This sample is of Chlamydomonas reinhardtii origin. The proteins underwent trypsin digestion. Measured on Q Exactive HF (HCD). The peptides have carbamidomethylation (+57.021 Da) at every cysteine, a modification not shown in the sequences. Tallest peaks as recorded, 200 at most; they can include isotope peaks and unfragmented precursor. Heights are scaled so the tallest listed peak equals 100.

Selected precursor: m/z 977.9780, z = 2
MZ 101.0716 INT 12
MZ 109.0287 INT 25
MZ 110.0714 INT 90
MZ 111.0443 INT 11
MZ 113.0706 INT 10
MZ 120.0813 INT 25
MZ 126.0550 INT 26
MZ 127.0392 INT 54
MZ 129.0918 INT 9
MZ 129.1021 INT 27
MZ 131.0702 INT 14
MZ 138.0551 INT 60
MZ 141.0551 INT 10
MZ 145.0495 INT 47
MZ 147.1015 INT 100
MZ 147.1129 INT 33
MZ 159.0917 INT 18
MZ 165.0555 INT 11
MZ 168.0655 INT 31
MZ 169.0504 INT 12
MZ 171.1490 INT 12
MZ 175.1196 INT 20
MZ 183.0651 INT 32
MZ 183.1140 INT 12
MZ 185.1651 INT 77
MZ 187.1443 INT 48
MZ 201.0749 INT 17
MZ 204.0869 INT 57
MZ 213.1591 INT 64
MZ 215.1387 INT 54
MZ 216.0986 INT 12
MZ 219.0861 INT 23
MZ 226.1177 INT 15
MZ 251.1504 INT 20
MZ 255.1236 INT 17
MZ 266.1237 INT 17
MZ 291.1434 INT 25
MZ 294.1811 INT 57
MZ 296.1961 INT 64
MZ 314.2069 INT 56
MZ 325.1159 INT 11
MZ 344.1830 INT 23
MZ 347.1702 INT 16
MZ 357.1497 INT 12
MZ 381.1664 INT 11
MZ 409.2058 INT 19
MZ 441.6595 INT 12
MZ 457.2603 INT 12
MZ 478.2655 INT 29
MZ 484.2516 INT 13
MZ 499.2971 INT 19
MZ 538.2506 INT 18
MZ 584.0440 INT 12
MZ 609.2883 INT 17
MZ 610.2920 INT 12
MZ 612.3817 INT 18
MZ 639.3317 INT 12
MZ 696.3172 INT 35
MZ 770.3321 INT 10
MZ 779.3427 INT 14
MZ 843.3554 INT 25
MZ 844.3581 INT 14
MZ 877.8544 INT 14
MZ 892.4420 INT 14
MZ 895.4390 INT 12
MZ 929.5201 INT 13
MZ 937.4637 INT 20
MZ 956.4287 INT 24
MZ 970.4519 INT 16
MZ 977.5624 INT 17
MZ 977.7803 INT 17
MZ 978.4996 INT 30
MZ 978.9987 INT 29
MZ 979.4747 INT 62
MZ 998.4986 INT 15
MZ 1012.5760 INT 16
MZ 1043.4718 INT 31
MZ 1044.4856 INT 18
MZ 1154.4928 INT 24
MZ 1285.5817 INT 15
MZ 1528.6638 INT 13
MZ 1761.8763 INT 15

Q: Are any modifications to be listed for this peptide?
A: Yes, it is modified: oxidation on M11.

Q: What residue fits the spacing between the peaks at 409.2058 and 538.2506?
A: Spacing 129.0448 -> glutamate (E), residue mass 129.0426.

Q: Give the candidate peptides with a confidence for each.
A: {"LVTLENNQSLM(+15.99)SAEDFK": 0.99}

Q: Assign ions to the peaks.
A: 101.0716: imm Q | 120.0813: imm F | 129.1021: y1-H2O | 147.1129: y1 | 185.1651: a2 | 213.1591: b2 | 294.1811: y2 | 296.1961: b3-H2O | 314.2069: b3 | 344.1830: internal TLE | 357.1497: internal NNQ | 409.2058: y3 | 538.2506: y4 | 609.2883: y5 | 610.2920: y5 13C | 696.3172: y6 | 843.3554: y7 | 844.3581: y7 13C | 892.4420: y8-CH4SO | 979.4747: y9-CH4SO | 1043.4718: y9 | 1154.4928: y10-NH3 | 1285.5817: y11 | 1528.6638: y13

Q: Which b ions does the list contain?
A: b2 and b3.